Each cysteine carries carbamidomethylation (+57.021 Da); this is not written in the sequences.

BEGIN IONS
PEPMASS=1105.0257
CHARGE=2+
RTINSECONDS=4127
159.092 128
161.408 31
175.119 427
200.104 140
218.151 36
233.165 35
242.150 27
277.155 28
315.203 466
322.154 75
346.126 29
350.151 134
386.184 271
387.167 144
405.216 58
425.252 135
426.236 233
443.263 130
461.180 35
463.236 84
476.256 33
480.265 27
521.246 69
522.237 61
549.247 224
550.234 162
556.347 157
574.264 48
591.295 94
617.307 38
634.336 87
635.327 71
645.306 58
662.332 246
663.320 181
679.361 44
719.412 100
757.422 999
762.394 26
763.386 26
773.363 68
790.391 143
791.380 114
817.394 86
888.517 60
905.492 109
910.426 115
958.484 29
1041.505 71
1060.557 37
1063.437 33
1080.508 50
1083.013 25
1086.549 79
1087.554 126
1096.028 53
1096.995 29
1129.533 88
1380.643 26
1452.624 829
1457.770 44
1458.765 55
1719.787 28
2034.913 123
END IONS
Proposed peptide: FLEGEGGAYRPCDPAVTVDR, probability 90%
Chemical formula: C95H145N27O32S
Calculated monoisotopic mass: 2208.0270 Da
Mass error: +4.5 ppm
Intensity explained: 36%
Bonds covered: 6 of 19
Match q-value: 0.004
Residues whose order the peaks leave open: F1-E3, G4-E5, G6-R10, P11-D13, P14-V16, T17-D19
Matched peaks: y1 at 175.119, a2 at 233.165, y7 at 757.422, y15^2 at 817.394, y17^2 at 910.426, b10 at 1080.508, precursor-H2O^2 at 1096.028, y10 at 1129.533, b13 at 1452.624, b16 at 1719.787, b19 at 2034.913

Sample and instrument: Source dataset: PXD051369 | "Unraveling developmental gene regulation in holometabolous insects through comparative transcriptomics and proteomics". The sample analysed here came from Bombyx mori. Protein digestion was performed with trypsin. Tandem mass spectra were obtained on Orbitrap Exploris 480 by means of HCD fragmentation.